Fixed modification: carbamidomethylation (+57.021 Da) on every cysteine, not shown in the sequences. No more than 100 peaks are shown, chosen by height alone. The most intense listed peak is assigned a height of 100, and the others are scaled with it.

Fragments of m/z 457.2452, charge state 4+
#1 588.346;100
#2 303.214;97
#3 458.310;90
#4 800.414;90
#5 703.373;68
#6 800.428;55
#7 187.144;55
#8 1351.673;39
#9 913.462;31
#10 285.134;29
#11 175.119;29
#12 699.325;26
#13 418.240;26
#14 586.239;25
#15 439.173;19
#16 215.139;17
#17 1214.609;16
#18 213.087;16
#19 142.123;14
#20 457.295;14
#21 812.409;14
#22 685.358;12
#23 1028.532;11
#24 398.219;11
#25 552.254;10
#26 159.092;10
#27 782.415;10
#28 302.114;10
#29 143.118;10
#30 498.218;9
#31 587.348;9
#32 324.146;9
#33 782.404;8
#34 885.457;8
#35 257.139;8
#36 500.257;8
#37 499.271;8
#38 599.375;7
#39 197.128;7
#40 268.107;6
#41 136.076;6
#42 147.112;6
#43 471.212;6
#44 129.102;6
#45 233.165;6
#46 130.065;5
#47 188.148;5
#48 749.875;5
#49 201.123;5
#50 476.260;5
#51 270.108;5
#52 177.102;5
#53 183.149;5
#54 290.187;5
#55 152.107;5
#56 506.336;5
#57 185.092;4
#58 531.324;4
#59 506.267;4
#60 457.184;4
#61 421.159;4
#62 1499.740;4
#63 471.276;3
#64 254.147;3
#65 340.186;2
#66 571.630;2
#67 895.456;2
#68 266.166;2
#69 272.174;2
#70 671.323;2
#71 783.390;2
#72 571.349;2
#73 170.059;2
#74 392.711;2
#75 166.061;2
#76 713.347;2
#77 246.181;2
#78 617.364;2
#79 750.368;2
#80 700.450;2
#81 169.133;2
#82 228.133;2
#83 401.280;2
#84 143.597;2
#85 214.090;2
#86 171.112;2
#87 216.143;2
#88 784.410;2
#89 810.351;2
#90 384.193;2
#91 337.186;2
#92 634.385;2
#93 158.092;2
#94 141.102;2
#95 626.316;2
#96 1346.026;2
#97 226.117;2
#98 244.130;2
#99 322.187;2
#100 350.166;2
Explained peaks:
y5: 588.346
y2: 303.214
y6: 703.373
y7: 800.428
a2: 187.144
y11: 1351.673
b7: 913.462
internal-FH: 285.134
y1: 175.119
y3: 418.240
internal-FHWD: 586.239
internal-HWD: 439.173
b2: 215.139
y10: 1214.609
internal-PD: 213.087
y6-H2O: 685.358
y9: 1028.532
internal-LFH: 398.219
internal-HWDL: 552.254
W immonium: 159.092
y7-H2O: 782.415
internal-WD: 302.114
internal-GL-CO: 143.118
internal-PDGLD: 498.218
internal-HW: 324.146
a7: 885.457
internal-FH-CO: 257.139
y12^3+: 500.257
b2-H2O: 197.128
internal-FHW: 471.212
a2 13C: 188.148
y12^2+: 749.875
internal-PDG: 270.108
internal-PD-CO: 185.092
y4: 531.324
y14^3+: 571.630
y4^2+: 266.166
y2-NH3^2+: 143.597
internal-PD 13C: 214.090
internal-GL: 171.112
b2 13C: 216.143
y1-NH3: 158.092
internal-PDGLDK: 626.316
internal-DK: 244.130
Leading candidate: ITLFHWDLPDGLDKR, confident
Modified residues: none; Elemental formula: C85H128N22O23; Matched intensity: 65%; Bonds covered: 14 of 14; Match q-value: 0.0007; Protein match: beta-glucosidase (SMACR_02293, A0A8S8ZHS7); Precursor neutral mass: 1824.952 Da; Cleavage: one end was not made by the enzyme; Order not shown by the fragments: none

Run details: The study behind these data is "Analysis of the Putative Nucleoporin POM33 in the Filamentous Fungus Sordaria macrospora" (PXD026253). Organism: Sordaria macrospora. Conditions of this sample: material: mycelium; medium: biomalt maize medium (BMM), liquid; time: 3 days growth; extract: anti-TagRFP-T pulldown, in-gel tryptic digest. The digesting enzyme was trypsin. Note that the instrument was Q Exactive HF. Note that fragments of known charge are reported as if singly charged.